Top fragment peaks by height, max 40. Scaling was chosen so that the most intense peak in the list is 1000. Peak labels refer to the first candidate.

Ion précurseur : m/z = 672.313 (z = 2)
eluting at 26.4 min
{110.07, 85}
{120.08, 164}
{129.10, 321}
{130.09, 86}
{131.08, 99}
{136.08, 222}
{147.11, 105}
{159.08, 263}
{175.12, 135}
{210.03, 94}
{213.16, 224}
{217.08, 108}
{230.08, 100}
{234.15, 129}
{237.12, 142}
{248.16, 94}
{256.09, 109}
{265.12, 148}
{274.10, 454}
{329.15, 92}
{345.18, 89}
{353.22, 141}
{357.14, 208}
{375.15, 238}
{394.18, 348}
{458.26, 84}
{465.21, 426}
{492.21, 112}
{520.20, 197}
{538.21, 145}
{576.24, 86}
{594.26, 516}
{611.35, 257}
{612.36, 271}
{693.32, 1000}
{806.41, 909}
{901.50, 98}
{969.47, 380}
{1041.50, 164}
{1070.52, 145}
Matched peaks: [(147.11, "y1 +K"), (234.15, "y2 +S"), (394.18, "y3 +C(cam)"), (465.21, "y4 +A"), (594.26, "y5 +E"), (693.32, "y6 +V"), (806.41, "y7 +I"), (969.47, "y8 +Y"), (1070.52, "y9 +T"), (159.08, "b2 +TG"), (274.10, "b3 +D"), (375.15, "b4 +T"), (538.21, "b5 +Y"), (129.10, "y1-H2O"), (130.09, "y1-NH3"), (256.09, "b3-H2O"), (357.14, "b4-H2O"), (520.20, "b5-H2O"), (131.08, "a2"), (213.16, "internal IV"), (217.08, "internal DT"), (237.12, "internal TY-CO"), (265.12, "internal TY"), (136.08, "immonium Y")]
Leading candidate: TGDTYIVEAC(cam)SK
Probability: 99%
Modifications: carbamidomethylation on C10; Calculated monoisotopic mass: 1342.6075 Da; Share of listed intensity explained: 77%; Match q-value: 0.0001; Protein match: Putative proliferation-associated protein 2G4 (TGGT1_279390, A0A125YVJ6); Protein's organism: Toxoplasma gondii; Order taken from the database: T1-G2

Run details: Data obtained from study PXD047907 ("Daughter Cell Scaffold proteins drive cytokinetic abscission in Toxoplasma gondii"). Material from Toxoplasma gondii GT1 was analysed. Recorded for this sample: material: tachyzoites. The peptides result from digestion with trypsin. These spectra were measured on Q Exactive.